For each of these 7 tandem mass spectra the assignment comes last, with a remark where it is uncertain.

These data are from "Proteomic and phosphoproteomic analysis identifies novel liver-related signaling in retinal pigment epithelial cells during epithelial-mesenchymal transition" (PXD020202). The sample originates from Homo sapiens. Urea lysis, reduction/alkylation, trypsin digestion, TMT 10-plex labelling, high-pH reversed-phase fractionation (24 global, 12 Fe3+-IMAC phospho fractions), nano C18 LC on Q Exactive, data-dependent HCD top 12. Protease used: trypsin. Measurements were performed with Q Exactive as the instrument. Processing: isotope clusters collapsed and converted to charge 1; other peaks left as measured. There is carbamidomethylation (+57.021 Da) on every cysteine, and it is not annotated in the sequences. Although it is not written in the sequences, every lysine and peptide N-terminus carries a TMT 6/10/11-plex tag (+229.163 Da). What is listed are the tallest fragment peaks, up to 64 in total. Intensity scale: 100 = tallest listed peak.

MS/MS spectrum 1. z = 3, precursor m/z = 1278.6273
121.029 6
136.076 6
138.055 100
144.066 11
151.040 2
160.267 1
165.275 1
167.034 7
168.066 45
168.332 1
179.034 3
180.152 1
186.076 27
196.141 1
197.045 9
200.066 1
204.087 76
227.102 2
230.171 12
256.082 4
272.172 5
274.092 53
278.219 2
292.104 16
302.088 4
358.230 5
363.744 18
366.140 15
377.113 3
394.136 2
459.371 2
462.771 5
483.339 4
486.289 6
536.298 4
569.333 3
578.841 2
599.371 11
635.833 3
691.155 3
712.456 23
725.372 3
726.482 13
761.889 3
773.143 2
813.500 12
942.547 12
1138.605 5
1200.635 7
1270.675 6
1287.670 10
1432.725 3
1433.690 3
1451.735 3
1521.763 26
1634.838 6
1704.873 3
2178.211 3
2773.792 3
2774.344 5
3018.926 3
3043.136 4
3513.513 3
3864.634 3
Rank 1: QQLLTEEESYALSCEIEAAADASTTS[+79.9663]PKPR [65%] or QQLLTEEESYALSCEIEAAADAS[+79.9663]TTSPKPR [10%] or QQLLTEEESYALSCEIEAAADAST[+79.9663]TSPKPR [10%] or QQLLTEEESYALSCEIEAAADASTT[+79.9663]SPKPR [5%]
The peaks do not settle the modification site.
Interpreted peaks, assuming the first:
272.172 → y2 +PR
726.482 → y4 +PK
363.744 → y4++
358.230 → b1 +Q
486.289 → b2 +Q
599.371 → b3 +L
712.456 → b4 +L
813.500 → b5 +T
942.547 → b6 +E
1200.635 → b8 +EE
1287.670 → b9 +S
1521.763 → b11 +YA
1634.838 → b12 +L
1432.725 → b10-H2O
1433.690 → b10-NH3
1704.873 → b13-NH3
377.113 → SCE internal
136.076 → immonium Y
230.171 → cleaved tag

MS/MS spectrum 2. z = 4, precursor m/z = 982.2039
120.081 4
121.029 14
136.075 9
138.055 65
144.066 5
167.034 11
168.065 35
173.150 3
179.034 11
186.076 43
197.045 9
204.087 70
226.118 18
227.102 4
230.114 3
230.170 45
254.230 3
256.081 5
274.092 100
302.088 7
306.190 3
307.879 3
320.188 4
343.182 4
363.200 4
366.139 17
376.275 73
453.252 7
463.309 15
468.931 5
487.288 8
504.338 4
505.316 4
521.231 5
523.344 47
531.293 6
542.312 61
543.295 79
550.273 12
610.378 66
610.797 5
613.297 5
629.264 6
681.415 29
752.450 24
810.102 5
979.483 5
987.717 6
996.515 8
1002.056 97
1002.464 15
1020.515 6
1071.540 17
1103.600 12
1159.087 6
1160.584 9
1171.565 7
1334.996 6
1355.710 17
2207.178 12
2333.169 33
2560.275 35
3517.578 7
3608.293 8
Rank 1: unknown

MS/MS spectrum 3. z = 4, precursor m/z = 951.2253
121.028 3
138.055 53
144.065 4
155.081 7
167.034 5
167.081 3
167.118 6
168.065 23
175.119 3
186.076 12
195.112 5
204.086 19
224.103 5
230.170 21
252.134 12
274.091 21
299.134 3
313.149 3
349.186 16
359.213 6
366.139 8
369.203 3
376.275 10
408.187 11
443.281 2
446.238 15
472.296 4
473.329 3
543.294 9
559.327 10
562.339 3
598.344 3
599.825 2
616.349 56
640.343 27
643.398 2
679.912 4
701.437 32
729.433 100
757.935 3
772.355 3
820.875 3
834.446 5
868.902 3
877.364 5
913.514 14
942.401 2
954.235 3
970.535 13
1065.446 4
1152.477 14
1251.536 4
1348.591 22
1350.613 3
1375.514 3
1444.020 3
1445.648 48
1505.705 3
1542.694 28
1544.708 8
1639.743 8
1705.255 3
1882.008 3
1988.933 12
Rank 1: unidentified

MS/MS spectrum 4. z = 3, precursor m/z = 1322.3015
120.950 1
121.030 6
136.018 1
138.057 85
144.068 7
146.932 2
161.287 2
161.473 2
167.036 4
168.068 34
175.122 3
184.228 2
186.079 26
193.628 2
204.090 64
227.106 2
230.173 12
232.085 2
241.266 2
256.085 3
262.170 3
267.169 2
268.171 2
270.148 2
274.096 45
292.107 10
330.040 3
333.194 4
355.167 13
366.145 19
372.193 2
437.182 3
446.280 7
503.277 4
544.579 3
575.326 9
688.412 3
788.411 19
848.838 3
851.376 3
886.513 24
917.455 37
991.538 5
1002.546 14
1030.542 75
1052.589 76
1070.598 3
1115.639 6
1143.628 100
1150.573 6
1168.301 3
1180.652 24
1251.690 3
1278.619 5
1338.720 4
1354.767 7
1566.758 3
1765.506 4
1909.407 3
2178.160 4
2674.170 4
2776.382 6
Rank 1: EGSLGDELLPLGYSEPEQQEGASAGAPS[+79.9663]PTLELASR [90%]
Interpreted peaks:
175.122 → y1 +R
333.194 → y3 +AS
446.280 → y4 +L
575.326 → y5 +E
688.412 → y6 +L
886.513 → y8 +PT
1150.573 → y10 +PS[+79.9663]
1278.619 → y12 +GA
503.277 → b3 +EGS
788.411 → b6 +LGD
917.455 → b7 +E
1030.542 → b8 +L
1143.628 → b9 +L
1052.589 → y10-H3PO4
1180.652 → y12-H3PO4
1251.690 → y13-H3PO4
1338.720 → y14-H3PO4
1002.546 → a8
1115.639 → a9
227.106 → EP internal
268.171 → PLG internal
355.167 → PEQ internal
230.173 → cleaved tag

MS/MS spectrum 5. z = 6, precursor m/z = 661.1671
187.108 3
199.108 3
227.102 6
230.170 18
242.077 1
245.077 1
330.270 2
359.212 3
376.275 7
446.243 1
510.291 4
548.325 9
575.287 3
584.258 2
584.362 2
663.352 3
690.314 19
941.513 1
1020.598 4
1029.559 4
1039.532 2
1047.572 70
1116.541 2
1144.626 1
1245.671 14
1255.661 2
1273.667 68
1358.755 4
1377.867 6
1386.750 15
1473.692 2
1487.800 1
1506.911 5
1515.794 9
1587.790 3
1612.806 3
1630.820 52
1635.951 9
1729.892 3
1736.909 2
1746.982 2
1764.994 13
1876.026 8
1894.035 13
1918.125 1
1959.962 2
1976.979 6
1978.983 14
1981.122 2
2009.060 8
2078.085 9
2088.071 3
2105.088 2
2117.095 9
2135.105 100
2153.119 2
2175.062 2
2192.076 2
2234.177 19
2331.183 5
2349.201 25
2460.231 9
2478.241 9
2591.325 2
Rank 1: ESEDKPEIEDVGS[+79.9663]DEEEEKKDGDK [99%]
Interpreted peaks:
376.275 → y1 +K
548.325 → y3 +GD
663.352 → y4 +D
1377.867 → y6 +KK
1506.911 → y7 +E
1635.951 → y8 +E
1764.994 → y9 +E
1894.035 → y10 +E
2009.060 → y11 +D
359.212 → b1 +E
446.243 → b2 +S
575.287 → b3 +E
690.314 → b4 +D
1047.572 → b5 +K
1144.626 → b6 +P
1273.667 → b7 +E
1386.750 → b8 +I
1515.794 → b9 +E
1630.820 → b10 +D
1729.892 → b11 +V
1746.982 → y9-H2O
1876.026 → y10-H2O
2078.085 → y12-H3PO4
2135.105 → y13-H3PO4
2234.177 → y14-H3PO4
2349.201 → y15-H3PO4
2478.241 → y16-H3PO4
2591.325 → y17-H3PO4
1029.559 → b5-H2O
1255.661 → b7-H2O
1612.806 → b10-H2O
1245.671 → a7
1358.755 → a8
1487.800 → a9
199.108 → PE-CO internal
227.102 → PE internal
245.077 → ED internal
584.258 → PEIED internal
584.362 → KPE internal
230.170 → cleaved tag

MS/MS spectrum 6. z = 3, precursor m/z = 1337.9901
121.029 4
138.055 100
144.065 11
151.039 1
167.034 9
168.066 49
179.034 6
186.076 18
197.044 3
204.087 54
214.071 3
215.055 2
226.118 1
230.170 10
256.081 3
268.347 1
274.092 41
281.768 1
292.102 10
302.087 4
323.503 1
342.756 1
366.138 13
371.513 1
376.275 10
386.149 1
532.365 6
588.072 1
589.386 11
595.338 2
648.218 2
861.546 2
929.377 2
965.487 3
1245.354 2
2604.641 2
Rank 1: none found

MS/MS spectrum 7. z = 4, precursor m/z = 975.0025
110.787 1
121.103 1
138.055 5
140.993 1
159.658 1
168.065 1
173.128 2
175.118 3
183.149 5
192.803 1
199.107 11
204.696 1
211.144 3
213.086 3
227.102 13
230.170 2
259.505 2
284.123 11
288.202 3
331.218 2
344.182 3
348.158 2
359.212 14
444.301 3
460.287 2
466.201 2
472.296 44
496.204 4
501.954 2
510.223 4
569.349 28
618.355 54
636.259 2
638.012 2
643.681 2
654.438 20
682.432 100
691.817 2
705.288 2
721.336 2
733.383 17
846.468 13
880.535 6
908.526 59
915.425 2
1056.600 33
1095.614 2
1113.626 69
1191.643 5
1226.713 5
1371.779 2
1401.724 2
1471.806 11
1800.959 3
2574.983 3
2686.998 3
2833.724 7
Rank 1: ELPIPEPEGPDASSIM[+15.9949]STESITGSLGPLLDGTATLR [90%]
Interpreted peaks:
175.118 → y1 +R
288.202 → y2 +L
460.287 → y4 +AT
618.355 → y6 +GT
733.383 → y7 +D
846.468 → y8 +L
1056.600 → y10 +PL
1113.626 → y11 +G
1226.713 → y12 +L
1471.806 → y15 +TGS
1800.959 → y18 +ESI
359.212 → b1 +E
472.296 → b2 +L
569.349 → b3 +P
682.432 → b4 +I
908.526 → b6 +PE
1191.643 → b9 +PEG
1095.614 → y11-H2O
331.218 → a1
444.301 → a2
654.438 → a4
880.535 → a6
183.149 → LP-CO internal
199.107 → PE-CO internal
211.144 → LP internal
213.086 → PD internal
227.102 → PE internal
284.123 → PEG internal
348.158 → SIM[+15.9949] internal
496.204 → PEGPD internal
230.170 → cleaved tag